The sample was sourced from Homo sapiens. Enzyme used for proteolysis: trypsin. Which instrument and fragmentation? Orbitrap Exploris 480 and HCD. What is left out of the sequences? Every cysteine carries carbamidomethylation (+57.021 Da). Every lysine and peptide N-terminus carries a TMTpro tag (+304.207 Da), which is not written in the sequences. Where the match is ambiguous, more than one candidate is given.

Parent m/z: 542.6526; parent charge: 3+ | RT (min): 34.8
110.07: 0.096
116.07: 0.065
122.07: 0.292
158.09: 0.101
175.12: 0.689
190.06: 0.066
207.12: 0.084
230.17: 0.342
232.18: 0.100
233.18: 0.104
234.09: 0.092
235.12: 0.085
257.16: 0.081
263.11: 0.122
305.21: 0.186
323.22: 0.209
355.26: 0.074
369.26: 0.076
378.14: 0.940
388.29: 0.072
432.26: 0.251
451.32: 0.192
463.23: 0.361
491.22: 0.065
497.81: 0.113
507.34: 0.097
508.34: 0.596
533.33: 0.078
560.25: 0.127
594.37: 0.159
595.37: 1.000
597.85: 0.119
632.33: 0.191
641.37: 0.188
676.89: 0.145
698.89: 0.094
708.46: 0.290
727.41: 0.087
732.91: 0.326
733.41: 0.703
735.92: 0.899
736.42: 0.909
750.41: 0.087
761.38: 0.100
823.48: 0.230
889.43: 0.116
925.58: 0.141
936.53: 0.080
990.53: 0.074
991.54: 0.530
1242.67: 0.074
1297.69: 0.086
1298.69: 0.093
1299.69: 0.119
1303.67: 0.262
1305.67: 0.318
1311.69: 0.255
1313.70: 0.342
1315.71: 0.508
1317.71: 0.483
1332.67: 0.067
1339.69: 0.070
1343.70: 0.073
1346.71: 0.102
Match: KQEAESAVR (very likely)
Modified residues: only the fixed ones | Error: -2.1 ppm | Share of listed intensity explained: 16% | Cleavages seen: 8 of 8 | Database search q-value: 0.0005 | Residues the ladder does not order: none
Identified fragments:
m/z 175.12: y1
m/z 432.26: y4
m/z 632.33: y6
m/z 641.37: b6++
m/z 305.21: whole tag
m/z 676.89: b7++
m/z 597.85: b5++
m/z 889.43: y8
m/z 497.81: b3++
m/z 158.09: y1-NH3
m/z 761.38: y7
m/z 257.16: y2-NH3
m/z 533.33: b4++
m/z 369.26: b1++